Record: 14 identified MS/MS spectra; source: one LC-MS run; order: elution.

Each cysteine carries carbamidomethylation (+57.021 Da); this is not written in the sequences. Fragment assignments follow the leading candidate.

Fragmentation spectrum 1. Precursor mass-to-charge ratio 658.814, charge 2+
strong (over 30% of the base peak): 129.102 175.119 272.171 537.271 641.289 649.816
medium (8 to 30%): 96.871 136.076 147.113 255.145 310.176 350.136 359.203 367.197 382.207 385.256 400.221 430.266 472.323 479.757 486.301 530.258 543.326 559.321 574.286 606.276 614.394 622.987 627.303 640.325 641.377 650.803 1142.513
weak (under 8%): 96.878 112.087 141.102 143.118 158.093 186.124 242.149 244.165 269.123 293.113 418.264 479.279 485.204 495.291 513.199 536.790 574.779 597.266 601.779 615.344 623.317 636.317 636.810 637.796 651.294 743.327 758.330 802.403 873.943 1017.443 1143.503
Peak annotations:
175.119  y1
574.286  y5
802.403  y7
479.757  y8++
537.271  y9++
743.327  b7
1142.513  b11
158.093  y1-NH3
597.266  b6-NH3
649.816  precursor-H2O++
112.087  immonium R-NH3
Candidate peptides: {"AGDDRVEQAAER": "90%"}
Bond coverage: 5 of 11
Neutral mass: 1315.613 Da

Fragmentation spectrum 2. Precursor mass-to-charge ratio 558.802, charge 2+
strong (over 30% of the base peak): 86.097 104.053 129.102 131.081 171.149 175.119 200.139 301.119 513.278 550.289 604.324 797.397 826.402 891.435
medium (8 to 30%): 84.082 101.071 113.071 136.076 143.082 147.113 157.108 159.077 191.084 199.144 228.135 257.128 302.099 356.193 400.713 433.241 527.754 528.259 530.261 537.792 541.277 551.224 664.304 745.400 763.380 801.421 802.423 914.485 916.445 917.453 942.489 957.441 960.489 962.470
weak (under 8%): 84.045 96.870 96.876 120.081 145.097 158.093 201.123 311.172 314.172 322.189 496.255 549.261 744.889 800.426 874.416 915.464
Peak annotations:
175.119  y1
604.324  y5
960.489  y8
513.278  b4
942.489  b8
157.108  y1-H2O
158.093  y1-NH3
496.255  b4-NH3
914.485  a8
550.289  precursor-NH3++
84.045  immonium Q-NH3
86.097  immonium L/I
101.071  immonium Q
Candidate peptides: {"RLQDIGCVR": "90%"}
Bond coverage: 3 of 8
Neutral mass: 1115.589 Da

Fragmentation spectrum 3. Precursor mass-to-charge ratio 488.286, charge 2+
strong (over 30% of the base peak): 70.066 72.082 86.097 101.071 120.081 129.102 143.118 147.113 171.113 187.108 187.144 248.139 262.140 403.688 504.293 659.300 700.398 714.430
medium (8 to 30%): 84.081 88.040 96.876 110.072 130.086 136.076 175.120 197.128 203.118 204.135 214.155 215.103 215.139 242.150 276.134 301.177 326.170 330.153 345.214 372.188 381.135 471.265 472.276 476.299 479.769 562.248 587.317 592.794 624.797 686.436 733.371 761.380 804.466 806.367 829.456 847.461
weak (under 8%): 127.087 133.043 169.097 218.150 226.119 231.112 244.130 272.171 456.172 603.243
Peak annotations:
147.113  y1
262.140  y2
472.276  y4
504.293  b4
301.177  b5++
714.430  b6
829.456  b7
129.102  y1-H2O
130.086  y1-NH3
244.130  y2-H2O
476.299  a4
686.436  a6
479.769  precursor-NH3++
326.170  int PID
70.066  immonium P
84.081  immonium K-NH3
86.097  immonium L/I
88.040  immonium D
136.076  immonium Y
Candidate peptides: {"RLAYPIDK": "95%"}
Bond coverage: 4 of 7
Neutral mass: 974.557 Da

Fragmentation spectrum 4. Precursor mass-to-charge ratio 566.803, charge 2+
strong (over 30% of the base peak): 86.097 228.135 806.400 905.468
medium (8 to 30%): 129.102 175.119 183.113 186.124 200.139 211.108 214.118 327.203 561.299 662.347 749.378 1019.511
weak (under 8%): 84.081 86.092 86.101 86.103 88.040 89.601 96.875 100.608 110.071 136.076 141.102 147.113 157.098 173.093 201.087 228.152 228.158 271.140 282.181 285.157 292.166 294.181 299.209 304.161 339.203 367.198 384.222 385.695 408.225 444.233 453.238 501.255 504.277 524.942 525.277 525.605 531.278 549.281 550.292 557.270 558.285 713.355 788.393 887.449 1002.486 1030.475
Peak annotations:
175.119  y1
304.161  y2
504.277  y4
561.299  y5
662.347  y6
749.378  y7
806.400  y8
905.468  y9
453.238  y9++
1019.511  y10
228.135  b2
327.203  b3
384.222  b4
788.393  y8-H2O
444.233  y9-H2O++
1002.486  y10-NH3
501.255  y10-H2O++
211.108  b2-NH3
367.198  b4-NH3
200.139  a2
299.209  a3
558.285  precursor-NH3++
129.102  int VG-CO
157.098  int VG
186.124  int NV-CO
214.118  int NV
271.140  int NVG
86.097  immonium L/I
Candidate peptides: {"INVGSTGSIER": "99%"}
Bond coverage: 9 of 10
Neutral mass: 1131.591 Da

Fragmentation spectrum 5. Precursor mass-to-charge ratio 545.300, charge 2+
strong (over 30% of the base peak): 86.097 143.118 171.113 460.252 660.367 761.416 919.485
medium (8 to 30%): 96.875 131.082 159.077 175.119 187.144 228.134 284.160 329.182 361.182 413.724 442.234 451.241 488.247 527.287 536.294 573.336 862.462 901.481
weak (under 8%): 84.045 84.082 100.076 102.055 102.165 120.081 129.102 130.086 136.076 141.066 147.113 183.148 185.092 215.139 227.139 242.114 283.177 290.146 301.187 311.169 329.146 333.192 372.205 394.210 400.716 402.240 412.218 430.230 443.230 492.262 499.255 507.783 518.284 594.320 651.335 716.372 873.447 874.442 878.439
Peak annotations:
175.119  y1
290.146  y2
361.182  y3
460.252  y4
573.336  y5
660.367  y6
761.416  y7
862.462  y8
919.485  y9
171.113  b2
228.134  b3
329.182  b4
430.230  b5
372.205  y7-H2O++
901.481  y9-H2O
451.241  y9-H2O++
507.783  y10-H2O++
311.169  b4-H2O
412.218  b5-H2O
499.255  b6-H2O
143.118  a2
301.187  a4
536.294  precursor-H2O++
131.082  int GT-CO
141.066  int GT-H2O
159.077  int GT
86.097  immonium L/I
Candidate peptides: {"GLGTTSLVADR": "99%"}
Bond coverage: 9 of 10
Neutral mass: 1088.585 Da

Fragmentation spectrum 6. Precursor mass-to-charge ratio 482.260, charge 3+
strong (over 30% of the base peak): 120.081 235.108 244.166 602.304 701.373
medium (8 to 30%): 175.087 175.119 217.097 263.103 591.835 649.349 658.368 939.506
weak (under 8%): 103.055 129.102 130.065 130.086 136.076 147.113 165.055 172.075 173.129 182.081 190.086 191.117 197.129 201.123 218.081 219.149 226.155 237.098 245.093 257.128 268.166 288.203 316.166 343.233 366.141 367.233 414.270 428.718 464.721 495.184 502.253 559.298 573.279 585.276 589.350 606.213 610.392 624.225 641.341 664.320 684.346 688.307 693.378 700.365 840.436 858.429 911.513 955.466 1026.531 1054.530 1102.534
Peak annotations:
147.113  y1
244.166  y2
343.233  y3
414.270  y4
610.392  y6
591.835  y11++
649.349  y12++
263.103  b2
1102.534  b10
129.102  y1-H2O
130.086  y1-NH3
226.155  y2-H2O
245.093  b2-H2O
235.108  a2
197.129  int PV
268.166  int PVA
367.233  int PVAV
120.081  immonium F
Candidate peptides: {"FDGFRPDPVAVPK": "99%"}
Bond coverage: 7 of 12
Neutral mass: 1443.758 Da

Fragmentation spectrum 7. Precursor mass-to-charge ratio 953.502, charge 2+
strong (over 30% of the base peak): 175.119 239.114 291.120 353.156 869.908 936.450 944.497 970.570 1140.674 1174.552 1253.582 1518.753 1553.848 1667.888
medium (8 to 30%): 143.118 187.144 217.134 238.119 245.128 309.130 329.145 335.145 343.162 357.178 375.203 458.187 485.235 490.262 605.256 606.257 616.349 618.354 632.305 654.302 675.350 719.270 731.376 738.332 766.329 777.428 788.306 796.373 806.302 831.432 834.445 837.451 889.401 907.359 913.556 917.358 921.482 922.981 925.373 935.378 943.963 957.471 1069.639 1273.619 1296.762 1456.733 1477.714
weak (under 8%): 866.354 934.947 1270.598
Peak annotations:
175.119  y1
618.354  y6
970.570  y10
1069.639  y11
1140.674  y12
1296.762  y14
1553.848  y16
777.428  y16++
1667.888  y17
834.445  y17++
239.114  b2
353.156  b3
766.329  b7
335.145  b3-H2O
738.332  a7
944.497  precursor-H2O++
Candidate peptides: {"HTNPCGVAVGPVVASALTR": "99%"}
Bond coverage: 8 of 18
Neutral mass: 1904.989 Da

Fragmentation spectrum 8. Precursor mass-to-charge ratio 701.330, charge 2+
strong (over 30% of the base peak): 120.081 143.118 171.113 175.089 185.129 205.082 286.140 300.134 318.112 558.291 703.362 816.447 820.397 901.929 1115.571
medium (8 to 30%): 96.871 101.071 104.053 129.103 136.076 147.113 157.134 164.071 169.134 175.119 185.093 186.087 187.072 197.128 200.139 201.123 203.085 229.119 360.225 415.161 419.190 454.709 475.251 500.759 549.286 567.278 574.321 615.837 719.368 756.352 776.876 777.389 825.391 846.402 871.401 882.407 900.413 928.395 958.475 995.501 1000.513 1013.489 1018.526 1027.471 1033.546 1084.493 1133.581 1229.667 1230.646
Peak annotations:
205.082  y2
203.085  b2
318.112  b3
928.395  b8
1027.471  b9
1084.493  b10
187.072  y2-H2O
175.089  a2
900.413  a8
104.053  immonium M
Candidate peptides: {"MADLTCHVVGLDA": "90%"}
Bond coverage: 6 of 12
Neutral mass: 1400.645 Da

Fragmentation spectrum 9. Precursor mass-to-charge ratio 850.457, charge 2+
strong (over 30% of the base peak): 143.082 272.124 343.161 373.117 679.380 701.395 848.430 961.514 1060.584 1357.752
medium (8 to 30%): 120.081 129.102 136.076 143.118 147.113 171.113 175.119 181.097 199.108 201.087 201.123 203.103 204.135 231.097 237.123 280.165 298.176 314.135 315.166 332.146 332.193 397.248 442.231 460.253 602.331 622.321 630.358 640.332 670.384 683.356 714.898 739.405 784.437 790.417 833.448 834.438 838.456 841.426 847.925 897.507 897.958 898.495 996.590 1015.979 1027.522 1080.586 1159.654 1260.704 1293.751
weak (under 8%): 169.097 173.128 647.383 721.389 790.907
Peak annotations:
147.113  y1
204.135  y2
332.193  y4
460.253  y5
630.358  y7
701.395  y8
848.430  y9
961.514  y10
1060.584  y11
1159.654  y12
1260.704  y13
1357.752  y14
679.380  y14++
714.898  y15++
143.082  b2
272.124  b3
343.161  b4
640.332  b7
739.405  b8
129.102  y1-H2O
315.166  y4-NH3
784.437  y9-CH4SO
996.590  y11-CH4SO
1293.751  y14-CH4SO
647.383  y14-CH4SO++
622.321  b7-H2O
721.389  b8-H2O
143.118  int GL-CO
169.097  int AP
171.113  int GL
173.128  int TV-CO
181.097  int PT-H2O
199.108  int PT
201.087  int AE
201.123  int TV
280.165  int PTV-H2O
298.176  int PTV
397.248  int PTVV
Candidate peptides: {"AAEAPTVVLM(ox)AGLQGAGK": "99%"}
Bond coverage: 14 of 17
Neutral mass: 1698.899 Da
Likely co-fragmented peptide: TETYSTAVDGQTNVEIHVLQGER, 3+, precursor 849.75. Ions: y1 175.119, b2 231.097, b3 332.146, y5 602.331, y7 838.456, y9 1080.586

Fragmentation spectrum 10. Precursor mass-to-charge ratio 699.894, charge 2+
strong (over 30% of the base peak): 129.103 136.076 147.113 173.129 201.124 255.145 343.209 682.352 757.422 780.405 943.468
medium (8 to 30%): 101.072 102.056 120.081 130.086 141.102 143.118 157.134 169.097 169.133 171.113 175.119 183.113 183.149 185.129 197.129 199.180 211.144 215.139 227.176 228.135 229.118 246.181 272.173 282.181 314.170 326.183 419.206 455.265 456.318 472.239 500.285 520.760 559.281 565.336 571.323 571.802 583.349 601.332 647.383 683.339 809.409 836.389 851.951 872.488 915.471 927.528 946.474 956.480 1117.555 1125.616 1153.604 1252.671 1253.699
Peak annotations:
147.113  y1
246.181  y2
456.318  y4
419.206  b3
780.405  b6
943.468  b7
472.239  b7++
520.760  b8++
1153.604  b9
1252.671  b10
129.103  y1-H2O
130.086  y1-NH3
915.471  a7
1125.616  a9
120.081  immonium F
136.076  immonium Y
Candidate peptides: {"RFDTFIYPLVK": "99%"}
Bond coverage: 6 of 10
Neutral mass: 1397.773 Da

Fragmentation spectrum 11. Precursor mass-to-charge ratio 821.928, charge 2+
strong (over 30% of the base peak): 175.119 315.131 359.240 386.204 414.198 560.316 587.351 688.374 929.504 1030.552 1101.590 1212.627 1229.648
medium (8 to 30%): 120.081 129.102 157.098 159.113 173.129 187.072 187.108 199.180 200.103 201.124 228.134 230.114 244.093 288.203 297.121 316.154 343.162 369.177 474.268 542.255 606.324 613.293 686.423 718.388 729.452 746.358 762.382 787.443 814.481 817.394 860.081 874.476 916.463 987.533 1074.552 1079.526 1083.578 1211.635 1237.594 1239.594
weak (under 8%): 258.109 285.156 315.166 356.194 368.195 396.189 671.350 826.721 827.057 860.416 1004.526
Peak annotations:
175.119  y1
288.203  y2
359.240  y3
474.268  y4
587.351  y5
686.423  y6
814.481  y7
929.504  y8
1030.552  y9
1101.590  y10
1229.648  y11
187.072  b2
258.109  b3
315.131  b4
414.198  b5
542.255  b6
613.293  b7
1083.578  y10-H2O
1211.635  y11-H2O
1212.627  y11-NH3
606.324  y11-H2O++
297.121  b4-H2O
396.189  b5-H2O
230.114  a3
386.204  a5
129.102  int GV-CO
157.098  int GV
200.103  int QA
228.134  int VQ
244.093  int DQ
285.156  int GVQ
343.162  int DQV
356.194  int AGVQ
Candidate peptides: {"ADAGVQATDQVLDALR": "99%"}
Bond coverage: 14 of 15
Neutral mass: 1641.841 Da

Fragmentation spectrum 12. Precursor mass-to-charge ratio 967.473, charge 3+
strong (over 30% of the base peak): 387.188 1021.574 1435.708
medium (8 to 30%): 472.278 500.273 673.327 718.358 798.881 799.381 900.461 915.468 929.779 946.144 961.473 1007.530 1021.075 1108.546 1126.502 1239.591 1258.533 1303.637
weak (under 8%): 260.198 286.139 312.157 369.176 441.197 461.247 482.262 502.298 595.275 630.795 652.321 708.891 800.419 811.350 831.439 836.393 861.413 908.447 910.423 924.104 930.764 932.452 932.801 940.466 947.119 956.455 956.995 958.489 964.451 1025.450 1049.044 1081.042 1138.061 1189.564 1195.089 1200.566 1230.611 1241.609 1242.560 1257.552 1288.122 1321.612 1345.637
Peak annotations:
260.198  y2
502.298  y5
800.419  y15++
900.461  y17++
956.995  y18++
1007.530  y19++
1081.042  y20++
1138.061  y21++
1195.089  y22++
1230.611  y23++
1288.122  y24++
1345.637  y25++
929.779  y26+++
441.197  b4
1049.044  y20-CH4SO++
946.144  precursor-CH4SO+++
961.473  precursor-H2O+++
Candidate peptides: {"LPDDANNM(ox)TIAEAIEAERVEAEAGNLK": "90%"}
Bond coverage: 13 of 26
Neutral mass: 2899.397 Da

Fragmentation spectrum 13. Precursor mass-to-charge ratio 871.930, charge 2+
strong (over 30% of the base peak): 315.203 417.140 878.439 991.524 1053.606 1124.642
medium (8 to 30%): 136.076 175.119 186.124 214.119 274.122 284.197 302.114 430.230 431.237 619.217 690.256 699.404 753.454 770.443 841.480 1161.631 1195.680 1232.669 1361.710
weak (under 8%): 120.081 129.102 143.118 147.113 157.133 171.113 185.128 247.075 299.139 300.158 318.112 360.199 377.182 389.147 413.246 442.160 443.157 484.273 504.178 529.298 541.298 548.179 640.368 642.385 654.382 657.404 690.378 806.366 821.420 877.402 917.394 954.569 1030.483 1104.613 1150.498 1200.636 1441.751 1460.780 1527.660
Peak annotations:
175.119  y1
360.199  y4
431.237  y5
657.404  y7
1053.606  y11
1124.642  y12
1195.680  y13
1441.751  y15
302.114  b2
417.140  b3
548.179  b4
619.217  b5
690.256  b6
274.122  a2
389.147  a3
284.197  int AVL
300.158  int EAV
318.112  int DMA
Candidate peptides: {"DWDMAAPEAVLLAAGGR": "99%"}
Bond coverage: 9 of 16
Neutral mass: 1741.845 Da

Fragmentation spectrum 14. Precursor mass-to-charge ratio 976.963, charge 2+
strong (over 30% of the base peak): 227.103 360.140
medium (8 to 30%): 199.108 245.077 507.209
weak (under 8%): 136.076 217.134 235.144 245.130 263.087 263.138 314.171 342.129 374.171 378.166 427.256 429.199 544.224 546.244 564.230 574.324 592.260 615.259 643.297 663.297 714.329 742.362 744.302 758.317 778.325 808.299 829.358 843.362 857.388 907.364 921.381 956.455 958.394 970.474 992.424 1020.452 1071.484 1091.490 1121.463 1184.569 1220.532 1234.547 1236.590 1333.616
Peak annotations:
263.087  y2
360.140  y3
507.209  y4
263.138  b2
378.166  b3
592.260  b5
663.297  b6
778.325  b7
907.364  b8
1020.452  b9
1091.490  b10
1220.532  b11
1333.616  b12
245.077  y2-H2O
342.129  y3-H2O
245.130  b2-H2O
235.144  a2
199.108  int PE-CO
227.103  int PE
314.171  int ELA
374.171  int FPE
427.256  int LAEL
429.199  int ADEL
136.076  immonium Y
Candidate peptides: {"VYDVDADELAELLFPED": "90%"}
Bond coverage: 13 of 16
Neutral mass: 1951.911 Da

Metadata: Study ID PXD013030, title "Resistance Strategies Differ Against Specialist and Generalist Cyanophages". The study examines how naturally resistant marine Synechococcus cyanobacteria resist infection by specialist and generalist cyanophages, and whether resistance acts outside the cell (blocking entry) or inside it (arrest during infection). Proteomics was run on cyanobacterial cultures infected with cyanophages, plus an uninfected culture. Experimental condition: organism: Synechococcus; treatment: cyanophage infection. The peptides result from digestion with trypsin. Note that the data were acquired on Q Exactive with HCD fragmentation.